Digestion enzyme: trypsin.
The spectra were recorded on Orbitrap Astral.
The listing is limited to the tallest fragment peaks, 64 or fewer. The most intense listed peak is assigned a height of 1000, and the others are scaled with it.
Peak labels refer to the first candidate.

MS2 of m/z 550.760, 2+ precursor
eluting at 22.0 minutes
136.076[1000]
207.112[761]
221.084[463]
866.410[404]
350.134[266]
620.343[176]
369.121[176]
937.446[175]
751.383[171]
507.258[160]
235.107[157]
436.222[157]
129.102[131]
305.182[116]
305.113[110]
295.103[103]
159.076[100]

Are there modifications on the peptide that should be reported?
No.

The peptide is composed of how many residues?
Peptide length = 10 residues.

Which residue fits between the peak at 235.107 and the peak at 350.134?
Here the gap is 115.027, a match for aspartate (D) with its residue mass of 115.027.

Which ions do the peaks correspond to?
129.10 y1-H2O; 136.08 Imm-Y; 159.08 int SA; 207.11 a2; 235.11 b2; 305.18 y3; 350.13 b3; 436.22 y4; 507.26 y5; 620.34 y6; 751.38 y7; 866.41 y8; 937.45 y9

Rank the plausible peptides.
YADMLAMSAK (99%)

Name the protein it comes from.
Tryptophanase (tnaA, Q8XB34), residues 260 to 269.